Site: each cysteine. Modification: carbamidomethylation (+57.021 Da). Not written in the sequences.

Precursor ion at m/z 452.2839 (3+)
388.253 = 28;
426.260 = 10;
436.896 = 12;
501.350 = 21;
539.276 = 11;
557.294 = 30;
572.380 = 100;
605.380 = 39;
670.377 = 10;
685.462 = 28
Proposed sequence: VALTGDIIALAGLK
Assignment confidence: 0.90
Competing matches: none in contention
Mods: none
Monoisotopic mass: 1353.8232 Da
Error: +5.0 ppm
Intensity explained: 68%
Backbone bonds with an ion: 4 of 13
Residues the ladder does not order: V1-D6, A9-L10, A11-K14
Ions assigned:
y6 572.380
b6 557.294
y4 388.253
y7 685.462
b7 670.377

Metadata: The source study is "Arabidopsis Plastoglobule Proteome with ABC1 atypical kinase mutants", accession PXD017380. The material is from Arabidopsis thaliana. Recorded for this sample: strain: Col-0; time: 2.5 weeks growth; medium: soil, 16 hour photoperiod. Peptides were generated by digestion with trypsin. Source instrument: Q Exactive.